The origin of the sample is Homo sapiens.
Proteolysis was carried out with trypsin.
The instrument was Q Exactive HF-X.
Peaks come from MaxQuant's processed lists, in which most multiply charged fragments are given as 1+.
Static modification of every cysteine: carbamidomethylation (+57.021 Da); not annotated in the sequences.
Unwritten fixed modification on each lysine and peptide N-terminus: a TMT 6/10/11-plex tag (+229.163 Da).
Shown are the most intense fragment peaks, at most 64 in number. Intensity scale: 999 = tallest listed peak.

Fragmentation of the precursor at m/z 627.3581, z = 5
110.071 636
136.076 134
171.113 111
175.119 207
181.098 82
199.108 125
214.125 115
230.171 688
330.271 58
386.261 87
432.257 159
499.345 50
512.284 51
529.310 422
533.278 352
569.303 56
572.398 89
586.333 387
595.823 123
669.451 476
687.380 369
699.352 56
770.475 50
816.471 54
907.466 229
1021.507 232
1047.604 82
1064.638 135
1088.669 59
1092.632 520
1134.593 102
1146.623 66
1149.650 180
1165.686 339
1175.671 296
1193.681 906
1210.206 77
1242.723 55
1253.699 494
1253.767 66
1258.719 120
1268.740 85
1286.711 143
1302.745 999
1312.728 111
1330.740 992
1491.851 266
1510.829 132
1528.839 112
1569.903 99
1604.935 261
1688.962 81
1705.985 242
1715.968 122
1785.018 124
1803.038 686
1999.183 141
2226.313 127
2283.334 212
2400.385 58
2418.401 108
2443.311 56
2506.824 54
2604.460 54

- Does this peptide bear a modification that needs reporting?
  No.

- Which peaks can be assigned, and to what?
  y1+ +R = 175.119; y4+ +GTV = 432.257; y5+ +P = 529.310; y6+ +G = 586.333; y7+ +T = 687.380; y9+ +GY = 907.466; y10+ +N = 1021.507; y11+ +I = 1134.593; y12+ +K = 1491.851; y13+ +I = 1604.935; y14+ +T = 1705.985; y15+ +P = 1803.038; b3+ +STD = 533.278; b6+ +TTK = 1092.632; b7+ +T = 1193.681; b8+ +H = 1330.740; b10+ +PT = 1528.839; b12+ +IK = 1999.183; b14+ +IN = 2226.313; b15+ +G = 2283.334; b18+ +YTG = 2604.460; b18++ = 1302.745; y5-NH3+ = 512.284; y6-NH3+ = 569.303; y14-NH3+ = 1688.962; y15-H2O+ = 1785.018; b7-H2O+ = 1175.671; b8-H2O+ = 1312.728; b10-H2O+ = 1510.829; a6+ = 1064.638; a7+ = 1165.686; internal PT-CO = 171.113; internal PT-H2O = 181.098; internal PT = 199.108; internal TIK = 572.398; internal PTIK = 669.451; imm(H) = 110.071; imm(Y) = 136.076; tag ion = 230.171

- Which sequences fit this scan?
  STDTTKTHPTIKINGYTGPGTVR (99%)

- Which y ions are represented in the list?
  y1, y4, y5, y6, y7, y9, y10, y11, y12, y13, y14 and y15.

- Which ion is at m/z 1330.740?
  The peak at m/z 1330.740 is assigned to b8+, which represents the first 8 residues (STDTTKTH), charge 1+.